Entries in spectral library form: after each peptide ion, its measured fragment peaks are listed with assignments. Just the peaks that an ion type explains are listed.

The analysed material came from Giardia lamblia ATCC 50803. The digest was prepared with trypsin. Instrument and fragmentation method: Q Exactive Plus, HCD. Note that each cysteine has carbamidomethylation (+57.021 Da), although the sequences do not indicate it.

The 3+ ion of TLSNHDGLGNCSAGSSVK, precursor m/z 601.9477
129.102 17 y1-H2O
130.086 11 y1-NH3
133.043 14 Imm-C(cam)
147.113 19 y1
172.071 4 int. GN
187.144 100 a2
215.139 22 b2
246.181 6 y2
253.092 4 int. HD
333.213 7 y3
339.139 4 int. SNH
398.189 5 y8^2
420.247 4 y4
454.165 6 int. SNHD
477.267 25 y5
548.305 30 y6
553.271 3 b5
585.251 4 b11^2
635.336 41 y7
686.301 4 y14-NH3^2
694.815 6 y14^2
725.324 8 b7
786.841 13 y16-NH3^2
810.406 3 a8
821.384 4 b8-NH3
838.405 9 b8
895.427 8 b9
909.409 5 y9
966.432 11 y10
1009.469 10 b10
1136.542 5 y12
1251.568 4 y13
Conf.: almost certain, 99%

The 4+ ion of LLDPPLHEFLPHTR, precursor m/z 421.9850
120.081 13 Imm-F
175.119 8 y1
185.092 38 int. DP-CO
199.180 68 a2
201.123 12 int. LD-CO
207.116 5 y3^2
213.087 8 int. DP
227.175 13 b2
229.118 8 int. LD
235.119 5 int. PH
239.114 2 int. HT
246.637 4 y4-H2O^2
251.150 5 int. LH
255.642 39 y4^2
267.108 9 int. HE
276.166 11 y2
310.139 3 int. DPP
342.202 3 b3
346.181 2 y8^3
348.202 6 int. PLH
380.192 2 int. LHE
413.226 17 y3
416.229 9 y10^3
417.728 3 parent-NH3^4
445.256 8 int. PPLH
448.578 44 y11^3
450.242 2 y7^2
477.246 5 int. PLHE
492.264 3 y4-H2O
493.255 4 y4-NH3
510.278 100 y4
518.769 36 y8^2
527.262 3 int. LHEF
574.298 10 int. PPLHE
614.830 4 y10-H2O^2
623.362 11 y5
623.838 30 y10^2
663.854 2 y11-NH3^2
672.364 43 y11^2
721.366 19 y12-NH3^2
737.399 6 int. PLHEFL
770.429 21 y6
899.473 20 y7
1036.529 7 y8
Conf.: almost certain, 99%

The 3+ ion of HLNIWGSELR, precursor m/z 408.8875
86.097 100 Imm-L/I
102.055 5 Imm-E
110.072 18 Imm-H
159.092 64 Imm-W
175.119 15 y1
223.156 4 a2
251.150 15 b2
271.176 3 y2-NH3
288.203 15 y2
347.182 15 b3-H2O
365.193 17 b3
450.284 7 a4
478.278 16 b4
504.277 5 y4
543.289 3 y5-H2O
561.299 38 y5
747.380 3 y6
Conf.: almost certain, 99%